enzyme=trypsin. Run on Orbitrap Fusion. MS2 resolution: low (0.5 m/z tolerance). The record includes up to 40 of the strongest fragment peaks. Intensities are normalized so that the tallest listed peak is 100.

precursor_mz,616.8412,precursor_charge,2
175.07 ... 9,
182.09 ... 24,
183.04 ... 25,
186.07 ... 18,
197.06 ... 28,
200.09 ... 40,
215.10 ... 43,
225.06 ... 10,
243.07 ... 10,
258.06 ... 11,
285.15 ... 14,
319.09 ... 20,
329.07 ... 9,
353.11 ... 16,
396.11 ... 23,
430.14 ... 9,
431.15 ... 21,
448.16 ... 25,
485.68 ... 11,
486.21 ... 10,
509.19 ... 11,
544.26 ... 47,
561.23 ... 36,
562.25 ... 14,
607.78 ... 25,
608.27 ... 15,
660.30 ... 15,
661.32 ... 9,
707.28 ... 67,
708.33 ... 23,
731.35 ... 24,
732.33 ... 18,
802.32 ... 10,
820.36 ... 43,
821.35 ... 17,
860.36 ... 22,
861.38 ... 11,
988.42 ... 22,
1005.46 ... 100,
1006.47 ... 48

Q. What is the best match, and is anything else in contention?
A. QVGQLYLQQR - 99%

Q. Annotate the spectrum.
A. 1005.46 y8, 707.28 y5, 1006.47 y8+i, 544.26 y4, 820.36 y6, 200.09 a2, 607.78 parent-H2O^2, 708.33 y5+i, 396.11 b4-NH3, 988.42 y8-NH3, 431.15 y3, 821.35 y6+i, 285.15 b3, 509.19 b5-NH3, 802.32 b7, 175.07 y1

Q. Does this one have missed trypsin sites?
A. No missed cleavages.

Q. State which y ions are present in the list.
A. y1, y3, y4, y5, y6 and y8.

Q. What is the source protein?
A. Glycine--tRNA ligase alpha subunit (glyQ, Q10XW9), residues 270 to 279.